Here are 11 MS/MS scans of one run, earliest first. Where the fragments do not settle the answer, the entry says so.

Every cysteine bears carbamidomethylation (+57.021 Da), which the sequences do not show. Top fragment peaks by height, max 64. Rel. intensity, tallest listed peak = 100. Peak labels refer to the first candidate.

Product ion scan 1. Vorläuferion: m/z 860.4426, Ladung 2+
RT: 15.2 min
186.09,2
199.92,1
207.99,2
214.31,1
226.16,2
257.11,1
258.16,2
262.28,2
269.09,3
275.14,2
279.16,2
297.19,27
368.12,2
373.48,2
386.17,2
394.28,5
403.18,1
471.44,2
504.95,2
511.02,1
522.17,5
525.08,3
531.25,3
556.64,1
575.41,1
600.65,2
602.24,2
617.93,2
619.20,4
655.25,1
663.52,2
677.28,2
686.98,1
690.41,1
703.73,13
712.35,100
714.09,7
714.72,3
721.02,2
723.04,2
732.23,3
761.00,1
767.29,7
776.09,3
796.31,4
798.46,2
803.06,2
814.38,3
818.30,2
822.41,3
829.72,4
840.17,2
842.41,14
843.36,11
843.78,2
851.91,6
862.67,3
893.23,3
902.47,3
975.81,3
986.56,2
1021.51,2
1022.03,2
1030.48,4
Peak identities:
275.14  y2
531.25  y4
902.47  y8
1030.48  y9
712.35  y13^2
297.19  b3
394.28  b4
619.20  b6
814.38  y7-NH3
269.09  a3
703.73  y13-H2O^2 or y13-NH3^2
Best hit: PAQPPQAQAQTAQQQK
ID confidence: firm
Other possibilities: nothing close
Formula: C72H118N24O25
Share of listed intensity explained: 54%

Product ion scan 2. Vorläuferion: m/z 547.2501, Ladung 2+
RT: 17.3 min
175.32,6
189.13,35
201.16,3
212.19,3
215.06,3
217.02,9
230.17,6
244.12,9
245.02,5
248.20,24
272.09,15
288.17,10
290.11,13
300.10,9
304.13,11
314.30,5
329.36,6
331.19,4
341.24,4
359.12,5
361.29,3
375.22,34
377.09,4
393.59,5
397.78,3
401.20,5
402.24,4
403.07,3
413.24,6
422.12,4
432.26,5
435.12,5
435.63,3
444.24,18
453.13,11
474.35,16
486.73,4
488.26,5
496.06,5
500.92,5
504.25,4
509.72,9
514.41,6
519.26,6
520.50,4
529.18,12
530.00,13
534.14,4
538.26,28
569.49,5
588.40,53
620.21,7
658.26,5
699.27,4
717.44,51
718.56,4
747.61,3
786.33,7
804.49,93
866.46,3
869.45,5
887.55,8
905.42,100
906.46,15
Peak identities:
175.32  y1
304.13  y2
375.22  y3
474.35  y4
588.40  y5
717.44  y6
804.49  y7
905.42  y8
453.13  y8^2
189.13  b2
290.11  b3
377.09  b4
620.21  b6
786.33  y7-H2O
887.55  y8-H2O
444.24  y8-H2O^2
272.09  b3-H2O
488.26  b5-H2O
538.26  parent-H2O^2
718.56  y6 iso1
906.46  y8 iso1
Best hit: GMTSENVAER
ID confidence: firm
Other possibilities: nothing close
Formula: C42H72N14O18S
Share of listed intensity explained: 68%

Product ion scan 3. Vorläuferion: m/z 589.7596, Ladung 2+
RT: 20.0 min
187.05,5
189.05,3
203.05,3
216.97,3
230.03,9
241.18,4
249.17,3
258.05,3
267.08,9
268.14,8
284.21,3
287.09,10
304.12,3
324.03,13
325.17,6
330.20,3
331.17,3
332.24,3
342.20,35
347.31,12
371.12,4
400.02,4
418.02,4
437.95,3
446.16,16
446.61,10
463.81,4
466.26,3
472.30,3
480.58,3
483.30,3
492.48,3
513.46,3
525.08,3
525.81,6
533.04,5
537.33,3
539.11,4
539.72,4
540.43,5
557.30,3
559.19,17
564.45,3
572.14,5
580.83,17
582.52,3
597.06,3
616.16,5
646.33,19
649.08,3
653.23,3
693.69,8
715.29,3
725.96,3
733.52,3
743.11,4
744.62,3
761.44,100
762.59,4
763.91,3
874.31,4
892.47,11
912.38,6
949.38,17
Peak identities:
332.24  y3
446.16  y5
559.19  y6
646.33  y7
324.03  y7^2
761.44  y8
892.47  y9
446.61  y9^2
949.38  y10
230.03  b3
287.09  b4
418.02  b5
533.04  b6
371.12  y4-H2O
874.31  y9-H2O
400.02  b5-H2O
715.29  b8-H2O
580.83  parent-H2O^2
762.59  y8 iso1
Best hit: GGDGMN[Deamidated]SIGGGQK
ID confidence: firm
Other possibilities: nothing close
Formula: C45H75N15O20S
Share of listed intensity explained: 56%

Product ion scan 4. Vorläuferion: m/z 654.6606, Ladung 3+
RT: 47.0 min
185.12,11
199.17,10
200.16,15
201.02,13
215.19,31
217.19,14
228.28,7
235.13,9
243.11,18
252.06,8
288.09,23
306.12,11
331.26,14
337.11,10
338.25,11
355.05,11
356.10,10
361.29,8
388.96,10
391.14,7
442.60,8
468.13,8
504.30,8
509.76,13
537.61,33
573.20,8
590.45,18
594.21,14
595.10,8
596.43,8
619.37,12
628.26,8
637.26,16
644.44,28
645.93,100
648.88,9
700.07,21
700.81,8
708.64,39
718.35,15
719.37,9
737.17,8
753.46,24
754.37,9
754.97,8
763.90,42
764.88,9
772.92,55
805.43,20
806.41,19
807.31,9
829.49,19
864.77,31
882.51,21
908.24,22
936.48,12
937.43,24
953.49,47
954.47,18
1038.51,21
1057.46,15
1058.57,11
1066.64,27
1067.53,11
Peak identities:
331.26  y2
537.61  y9^2
644.44  y11^2
708.64  y12^2
864.77  y15^2
908.24  y16^2
235.13  b2
306.12  b3
1057.46  b10
217.19  b2-H2O
288.09  b3-H2O
391.14  a4
388.96  y6^2 or b7^2
594.21  b11^2 or y10^2
648.88  parent-H2O^3
1058.57  b10 iso1
Best hit: FSALQQTLPAENTDN[Deamidated]RR
ID confidence: fair
Other possibilities: FSALQQTLPAEN[Deamidated]TDNRR, speculative
Same sequence; the site is what is uncertain.

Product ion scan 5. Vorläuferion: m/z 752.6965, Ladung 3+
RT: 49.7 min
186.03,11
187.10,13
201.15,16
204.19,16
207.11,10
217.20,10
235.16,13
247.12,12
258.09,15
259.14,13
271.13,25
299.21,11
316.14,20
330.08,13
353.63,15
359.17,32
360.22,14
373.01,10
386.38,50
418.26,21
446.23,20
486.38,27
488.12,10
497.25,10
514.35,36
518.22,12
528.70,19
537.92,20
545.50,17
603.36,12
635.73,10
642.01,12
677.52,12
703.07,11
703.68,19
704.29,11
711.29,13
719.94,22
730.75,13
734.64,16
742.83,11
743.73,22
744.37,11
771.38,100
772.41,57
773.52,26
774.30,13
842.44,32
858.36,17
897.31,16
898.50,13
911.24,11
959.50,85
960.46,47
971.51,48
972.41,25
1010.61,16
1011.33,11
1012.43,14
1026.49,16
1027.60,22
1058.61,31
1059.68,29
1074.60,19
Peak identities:
514.35  y5
771.38  y7
386.38  y7^2
842.44  y8
742.83  b13^2
1012.43  b18^2
971.51  y9 or b8
772.41  y7 iso1
Best hit: IRESIQEDLAEEAPCPQGGR selected as M+1
ID confidence: fair
Other possibilities: nothing close

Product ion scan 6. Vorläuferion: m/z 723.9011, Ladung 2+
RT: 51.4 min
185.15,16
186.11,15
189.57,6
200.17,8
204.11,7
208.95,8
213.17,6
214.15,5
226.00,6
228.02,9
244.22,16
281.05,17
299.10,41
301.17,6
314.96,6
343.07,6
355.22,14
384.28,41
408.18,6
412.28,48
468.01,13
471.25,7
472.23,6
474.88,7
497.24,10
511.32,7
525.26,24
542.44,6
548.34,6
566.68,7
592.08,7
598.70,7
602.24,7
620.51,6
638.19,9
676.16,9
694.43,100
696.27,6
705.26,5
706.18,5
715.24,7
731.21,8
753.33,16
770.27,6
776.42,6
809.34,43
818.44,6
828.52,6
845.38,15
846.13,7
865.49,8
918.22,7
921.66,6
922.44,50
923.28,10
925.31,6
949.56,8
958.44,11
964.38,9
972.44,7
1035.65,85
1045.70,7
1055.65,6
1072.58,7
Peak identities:
355.22  y3
468.01  y4
694.43  y6
809.34  y7
922.44  y8
1035.65  y9
185.15  b2
299.10  b3
412.28  b4
525.26  b5
638.19  b6
753.33  b7
200.17  y2-H2O
281.05  b3-H2O
384.28  a4
497.24  a5
923.28  y8 iso1
Best hit: PSNILLDPELHAK
ID confidence: firm
Other possibilities: nothing close
Formula: C65H107N17O20
Share of listed intensity explained: 62%

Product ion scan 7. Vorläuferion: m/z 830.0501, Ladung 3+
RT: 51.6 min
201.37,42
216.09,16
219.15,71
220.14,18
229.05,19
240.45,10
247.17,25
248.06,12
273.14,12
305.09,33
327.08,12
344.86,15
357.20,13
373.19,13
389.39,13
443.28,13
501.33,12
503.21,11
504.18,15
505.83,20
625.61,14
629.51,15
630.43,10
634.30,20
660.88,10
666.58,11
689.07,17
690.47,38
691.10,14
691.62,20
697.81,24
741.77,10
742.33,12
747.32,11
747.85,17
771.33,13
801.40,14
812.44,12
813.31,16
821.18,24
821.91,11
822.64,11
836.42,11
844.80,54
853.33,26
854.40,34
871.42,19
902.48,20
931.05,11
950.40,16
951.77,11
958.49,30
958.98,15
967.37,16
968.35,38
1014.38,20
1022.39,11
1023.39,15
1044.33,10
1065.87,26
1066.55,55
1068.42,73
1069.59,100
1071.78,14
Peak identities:
305.09  y3
634.30  y6
747.32  y7
844.80  y15^2
958.49  y17^2
1022.39  y18^2
1065.87  y19^2
229.05  b2
357.20  b3
822.64  b14^2
Best hit: VEQSQLDSSQHCDEPLSEITGK selected as M+1
ID confidence: fair
Other possibilities: nothing close

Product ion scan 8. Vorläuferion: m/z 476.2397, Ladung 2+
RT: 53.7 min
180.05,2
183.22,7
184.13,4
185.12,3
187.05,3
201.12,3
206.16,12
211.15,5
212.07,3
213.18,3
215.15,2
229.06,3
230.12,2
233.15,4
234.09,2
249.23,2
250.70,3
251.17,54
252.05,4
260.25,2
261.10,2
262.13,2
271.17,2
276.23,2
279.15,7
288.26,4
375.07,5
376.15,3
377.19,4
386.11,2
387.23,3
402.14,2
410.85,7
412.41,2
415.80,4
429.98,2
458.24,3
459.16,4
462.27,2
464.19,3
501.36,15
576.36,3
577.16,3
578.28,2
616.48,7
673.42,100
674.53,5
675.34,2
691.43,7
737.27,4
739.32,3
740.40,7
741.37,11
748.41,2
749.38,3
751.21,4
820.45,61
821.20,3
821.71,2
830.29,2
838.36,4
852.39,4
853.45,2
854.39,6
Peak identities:
288.26  y2
387.23  y3
501.36  y4
616.48  y5
673.42  y6
820.45  y7
279.15  b2
261.10  b2-H2O
251.17  a2
674.53  y6 iso1
Best hit: MFGDNVLR
ID confidence: firm
Other possibilities: nothing close
Formula: C41H66N12O12S
Share of listed intensity explained: 57%

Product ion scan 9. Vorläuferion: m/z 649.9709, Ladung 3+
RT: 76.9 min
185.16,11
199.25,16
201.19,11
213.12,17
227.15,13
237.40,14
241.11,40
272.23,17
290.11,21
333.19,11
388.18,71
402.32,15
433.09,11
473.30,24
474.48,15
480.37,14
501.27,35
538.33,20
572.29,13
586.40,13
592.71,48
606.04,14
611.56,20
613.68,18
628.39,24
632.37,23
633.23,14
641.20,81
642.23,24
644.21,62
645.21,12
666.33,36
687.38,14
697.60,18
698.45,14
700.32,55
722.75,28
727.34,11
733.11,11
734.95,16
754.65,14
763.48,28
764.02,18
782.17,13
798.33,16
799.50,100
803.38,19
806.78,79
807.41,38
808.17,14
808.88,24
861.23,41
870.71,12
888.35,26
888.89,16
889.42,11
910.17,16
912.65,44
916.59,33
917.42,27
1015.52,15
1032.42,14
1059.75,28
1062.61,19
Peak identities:
333.19  y2
480.37  y3
666.33  y4
803.38  y5
402.32  y5^2
916.59  y6
1015.52  y7
572.29  y8^2
641.20  y9^2
764.02  y11^2
807.41  y12^2
888.89  y13^2
1032.42  b9
734.95  b12^2
799.50  b13-H2O^2
644.21  parent-H2O^3
Best hit: NGYSMN[Deamidated]HQVIHWFWK
ID confidence: tentative
Other possibilities: N[Deamidated]GYSMNHQVIHWFWK, speculative
Same sequence; the site is what is uncertain.

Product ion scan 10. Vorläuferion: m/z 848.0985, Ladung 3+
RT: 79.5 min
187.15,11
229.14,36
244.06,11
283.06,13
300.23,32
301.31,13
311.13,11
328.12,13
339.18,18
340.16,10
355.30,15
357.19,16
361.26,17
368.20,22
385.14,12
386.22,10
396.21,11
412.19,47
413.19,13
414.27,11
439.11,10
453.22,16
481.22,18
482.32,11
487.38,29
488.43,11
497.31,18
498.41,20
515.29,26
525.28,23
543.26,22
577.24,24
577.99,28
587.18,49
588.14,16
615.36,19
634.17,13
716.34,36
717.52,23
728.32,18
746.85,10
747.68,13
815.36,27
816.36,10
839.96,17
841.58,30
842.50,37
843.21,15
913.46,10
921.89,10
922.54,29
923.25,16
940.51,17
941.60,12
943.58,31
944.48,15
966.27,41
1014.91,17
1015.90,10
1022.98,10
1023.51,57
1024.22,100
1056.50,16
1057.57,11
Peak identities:
487.38  y4
615.36  y5
728.32  y6
841.58  y7
940.51  y8
966.27  y18^2
1023.51  y19^2
229.14  b3
385.14  b5
368.20  b5-NH3
300.23  a4
498.41  b6 or y14^3
922.54  y17^2 or y8-H2O
488.43  y4 iso1
941.60  y8 iso1
Best hit: GGNVGINSFGFGGSN[Deamidated]VHVILQPNTR
ID confidence: good
Other possibilities: GGNVGIN[Deamidated]SFGFGGSNVHVILQPNTR, speculative
Same sequence; the site is what is uncertain.
Formula: C111H172N34O35
Share of listed intensity explained: 29%

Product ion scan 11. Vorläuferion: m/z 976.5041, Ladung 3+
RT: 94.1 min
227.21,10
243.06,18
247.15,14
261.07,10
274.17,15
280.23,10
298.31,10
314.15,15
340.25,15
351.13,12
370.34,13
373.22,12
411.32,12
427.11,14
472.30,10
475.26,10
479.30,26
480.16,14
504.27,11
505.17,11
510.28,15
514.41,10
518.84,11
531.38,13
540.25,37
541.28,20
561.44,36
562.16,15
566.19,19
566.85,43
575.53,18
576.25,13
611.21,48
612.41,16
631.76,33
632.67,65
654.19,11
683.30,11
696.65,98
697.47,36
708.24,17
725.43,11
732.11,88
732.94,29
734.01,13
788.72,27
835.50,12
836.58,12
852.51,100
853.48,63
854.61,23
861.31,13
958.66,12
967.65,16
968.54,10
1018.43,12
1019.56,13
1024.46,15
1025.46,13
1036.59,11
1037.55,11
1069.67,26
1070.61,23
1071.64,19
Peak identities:
274.17  y2
504.27  y4
708.24  y6
1024.46  y9
561.44  y10^2
611.21  y11^2
632.67  b11^2
835.50  b7-H2O
1019.56  b9-H2O
Best hit: N[Deamidated]HVQPYIPSILEALMVPTSQGFTEVR
ID confidence: speculative
Other possibilities: NHVQPYIPSILEALMVPTSQ[Deamidated]GFTEVR, speculative; NHVQ[Deamidated]PYIPSILEALMVPTSQGFTEVR, speculative; NHVQPYIPSILEALMVPTSQGFTEVR selected as M+1, speculative

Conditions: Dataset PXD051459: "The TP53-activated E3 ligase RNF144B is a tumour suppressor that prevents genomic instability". In terms of species, the sample is from Mus musculus. Experimental condition: material: oncogene-expressing (E1A, HRas G12V) mouse embryonic fibroblasts; genotype: Rnf144b knockdown (shRNA); medium: DMEM with 10% FBS. Protein digestion was performed with trypsin. MS/MS on Orbitrap Eclipse, fragmentation by HCD. The fragment scans are low resolution (about ±0.5 m/z).